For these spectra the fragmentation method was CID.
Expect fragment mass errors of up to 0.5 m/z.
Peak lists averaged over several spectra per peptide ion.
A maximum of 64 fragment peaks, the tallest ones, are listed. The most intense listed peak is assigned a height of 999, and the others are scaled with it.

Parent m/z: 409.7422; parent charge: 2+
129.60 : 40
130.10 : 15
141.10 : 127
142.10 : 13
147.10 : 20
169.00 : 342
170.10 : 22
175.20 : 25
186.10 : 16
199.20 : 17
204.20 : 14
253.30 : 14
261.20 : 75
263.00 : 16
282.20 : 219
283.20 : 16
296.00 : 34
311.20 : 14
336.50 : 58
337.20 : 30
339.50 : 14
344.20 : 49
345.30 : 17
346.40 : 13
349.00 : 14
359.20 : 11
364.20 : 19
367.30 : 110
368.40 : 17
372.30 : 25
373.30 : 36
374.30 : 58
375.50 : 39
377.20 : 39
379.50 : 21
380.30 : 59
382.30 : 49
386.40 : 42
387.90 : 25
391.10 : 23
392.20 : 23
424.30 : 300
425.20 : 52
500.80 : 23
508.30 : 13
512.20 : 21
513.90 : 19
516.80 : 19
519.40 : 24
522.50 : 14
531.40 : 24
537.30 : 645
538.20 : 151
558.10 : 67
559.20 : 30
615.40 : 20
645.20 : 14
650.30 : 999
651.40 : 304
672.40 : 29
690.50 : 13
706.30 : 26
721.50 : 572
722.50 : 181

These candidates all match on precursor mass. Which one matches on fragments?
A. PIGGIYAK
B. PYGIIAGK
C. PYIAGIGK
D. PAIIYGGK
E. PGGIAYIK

PAIIYGGK, candidate D.

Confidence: 99%
Ion assignments: y6 650.30, y5 537.30, y7 721.50, b2 169.00, y6 13C 651.40, y4 424.30, b3 282.20, y7 13C 722.50, y5 13C 538.20, a2 141.10, a4 367.30, y3 261.20, y4 13C 425.20, b4-H2O 377.20, b7 672.40, y1 147.10